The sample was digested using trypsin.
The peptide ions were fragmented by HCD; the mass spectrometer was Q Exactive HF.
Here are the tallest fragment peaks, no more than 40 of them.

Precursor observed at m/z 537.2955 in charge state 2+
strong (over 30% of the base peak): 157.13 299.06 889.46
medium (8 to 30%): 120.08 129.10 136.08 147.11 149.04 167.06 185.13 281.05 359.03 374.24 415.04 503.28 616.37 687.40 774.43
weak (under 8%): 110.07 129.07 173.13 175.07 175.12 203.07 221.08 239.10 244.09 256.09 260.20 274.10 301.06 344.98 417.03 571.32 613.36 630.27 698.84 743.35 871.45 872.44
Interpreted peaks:
ion	m/z
a2	157.13
y8	889.46
b2	185.13
y6	687.40
y1-18	129.10
y5	616.37
y1	147.11
y4	503.28
y3	374.24
y7	774.43
int. N[Deamidated]SA	274.10
int. N[Deamidated]SA-18	256.09
y8-17	872.44
int. N[Deamidated]S-28	175.07
y8-18	871.45
int. N[Deamidated]S	203.07
int. EN	244.09
y2	260.20
Best hit: ALN[Deamidated]SALENIK
Estimated probability: 0.99
Monoisotopic mass: 1072.5764 Da
Precursor error: +0.0 ppm
Explained intensity: 54%
Bonds covered: 8 of 9
Observed mass: 1072.576 Da
Residues whose order the peaks leave open: A1-L2